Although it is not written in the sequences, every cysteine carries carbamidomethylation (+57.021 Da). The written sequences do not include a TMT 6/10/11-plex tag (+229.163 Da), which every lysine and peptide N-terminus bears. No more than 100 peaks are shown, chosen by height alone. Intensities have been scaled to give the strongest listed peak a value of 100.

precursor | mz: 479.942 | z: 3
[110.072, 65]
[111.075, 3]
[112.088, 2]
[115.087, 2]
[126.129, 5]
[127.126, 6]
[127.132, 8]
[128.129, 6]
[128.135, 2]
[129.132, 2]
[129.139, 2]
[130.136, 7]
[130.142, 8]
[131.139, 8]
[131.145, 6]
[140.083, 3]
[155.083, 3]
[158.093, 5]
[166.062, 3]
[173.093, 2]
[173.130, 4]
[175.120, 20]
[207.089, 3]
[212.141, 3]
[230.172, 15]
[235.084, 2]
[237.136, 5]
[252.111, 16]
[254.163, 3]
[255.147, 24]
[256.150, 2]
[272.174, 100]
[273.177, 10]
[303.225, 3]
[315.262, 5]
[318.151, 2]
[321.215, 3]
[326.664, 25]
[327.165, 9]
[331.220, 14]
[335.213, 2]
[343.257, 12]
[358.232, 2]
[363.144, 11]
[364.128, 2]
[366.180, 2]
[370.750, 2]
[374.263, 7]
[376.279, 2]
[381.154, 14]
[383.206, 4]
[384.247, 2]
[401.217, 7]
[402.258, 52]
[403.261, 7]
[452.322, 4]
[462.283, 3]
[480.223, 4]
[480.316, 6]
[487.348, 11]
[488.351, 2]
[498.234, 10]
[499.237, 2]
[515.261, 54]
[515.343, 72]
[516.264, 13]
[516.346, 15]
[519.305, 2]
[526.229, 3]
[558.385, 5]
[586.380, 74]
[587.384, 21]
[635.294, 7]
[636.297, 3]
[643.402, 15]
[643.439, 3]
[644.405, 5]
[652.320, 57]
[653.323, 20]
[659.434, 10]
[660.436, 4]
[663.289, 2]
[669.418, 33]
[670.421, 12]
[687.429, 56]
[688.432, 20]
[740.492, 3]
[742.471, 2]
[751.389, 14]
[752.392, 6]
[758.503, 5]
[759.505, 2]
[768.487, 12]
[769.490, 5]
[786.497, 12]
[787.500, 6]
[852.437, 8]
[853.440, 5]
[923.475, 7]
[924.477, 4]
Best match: TALATVHNEPR
Est. probability: 99%
Close rivals: nothing close
Modified residues: only the fixed ones
Molecular formula: C59[13C]4H105N18[15N]O19
Calculated monoisotopic mass: 1436.7939 Da
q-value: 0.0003
Precursor neutral mass: 1436.804 Da
Cleavage: one end was not made by the enzyme
Order not shown by the fragments: none
Fragment annotation: imm H (110.07); imm H 13C (111.08); imm R-17 (112.09); reporter (126.13); reporter (127.13); reporter (127.13); reporter (128.13); reporter (128.14); reporter (129.13); reporter (129.14); reporter (130.14); reporter (130.14); reporter (131.14); reporter (131.15); int AT-18 (155.08); y1-17 (158.09); int AT (173.09); y1 (175.12); whole tag (230.17); int VH (237.14); int HN (252.11); y2-18 (254.16); y2-17 (255.15); y2-17 13C (256.15); y2 (272.17); y2 13C (273.18); a1 (303.23); y5-17(2+) (318.15); y5(2+) (326.66); y5(2+) 13C (327.17); b1 (331.22); int HNE-18 (363.14); a2 (374.26); int HNE (381.15); y3-18 (383.21); b2-18 (384.25); y3 (401.22); b2 (402.26); b2 13C (403.26); b7(2+) (462.28); int VHNE (480.22); a3 (487.35); a3 13C (488.35); y4-17 (498.23); y4-17 13C (499.24); y4 (515.26); b3 (515.34); y4 13C (516.26); b3 13C (516.35); b8(2+) (519.31); a4 (558.39); b4 (586.38); b4 13C (587.38); y5-17 (635.29); y5-17 13C (636.30); y5 (652.32); y5 13C (653.32); a5 (659.43); a5 13C (660.44); b5-18 (669.42); b5-18 13C (670.42); b5 (687.43); b5 13C (688.43); y6 (751.39); y6 13C (752.39); a6 (758.50); a6 13C (759.51); b6-18 (768.49); b6-18 13C (769.49); b6 (786.50); b6 13C (787.50); y7 (852.44); y7 13C (853.44); y8 (923.48); y8 13C (924.48)

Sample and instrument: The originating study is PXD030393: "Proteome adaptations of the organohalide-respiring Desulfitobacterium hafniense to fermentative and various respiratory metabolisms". The sample comes from Desulfitobacterium hafniense DCB-2. The sample: strain: DCB-2; material: cells; extract: OFF-Gel peptide fraction; fraction: 09. Digestion of the proteins employed trypsin. Acquisition details: instrument Orbitrap Fusion Lumos, fragmentation HCD.